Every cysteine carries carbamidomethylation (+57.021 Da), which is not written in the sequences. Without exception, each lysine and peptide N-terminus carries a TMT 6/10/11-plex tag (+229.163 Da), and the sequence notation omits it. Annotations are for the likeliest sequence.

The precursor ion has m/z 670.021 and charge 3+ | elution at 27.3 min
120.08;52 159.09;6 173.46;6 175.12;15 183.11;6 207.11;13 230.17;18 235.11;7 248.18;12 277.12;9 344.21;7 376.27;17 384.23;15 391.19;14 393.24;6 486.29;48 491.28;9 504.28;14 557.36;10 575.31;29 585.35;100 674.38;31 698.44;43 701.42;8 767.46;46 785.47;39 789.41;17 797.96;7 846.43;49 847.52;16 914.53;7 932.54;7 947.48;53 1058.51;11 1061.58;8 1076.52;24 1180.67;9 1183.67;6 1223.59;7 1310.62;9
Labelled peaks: y1 +R 175.12 | y3 +SE 391.19 | y4 +L 504.28 | y5 +A 575.31 | y6 +V 674.38 | y7 +D 789.41 | y8 +G 846.43 | y9 +T 947.48 | y10 +E 1076.52 | y11 +F 1223.59 | y12 +S 1310.62 | b4 486.29 | b5 +V 585.35 | b6 +L 698.44 | b7 +S 785.47 | b8 +F 932.54 | b9 +E 1061.58 | y10-18 1058.51 | b7-18 767.46 | b8-18 914.53 | a5 557.36 | int(SF-28) 207.11 | int(SF) 235.11 | int(FE) 277.12 | immonium F 120.08 | cleaved tag 230.17
ID: GAGAVLSFETGDVALSER
ID confidence: near certain, 99%
Next best: none in contention
Theoretical neutral mass: 2007.0476 Da | Explained intensity: 84% | Bonds covered: 13 of 17 | Taxon: Chaetomium thermophilum | Measured neutral mass: 2007.041 Da | Residues the ladder does not order: G1-A4, S16-E17

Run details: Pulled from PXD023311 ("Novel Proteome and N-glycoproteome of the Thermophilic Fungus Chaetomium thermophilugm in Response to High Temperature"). This one is from Thermochaetoides thermophila. Sample conditions: strain: CGMCC 3.17990; material: mycelium; medium: CCM medium; time: 3 days growth; temperature: 30, 50 and 55 °C mixed in one TMT set; fraction: 13. The peptides result from digestion with trypsin. Instrument: Q Exactive Plus, HCD.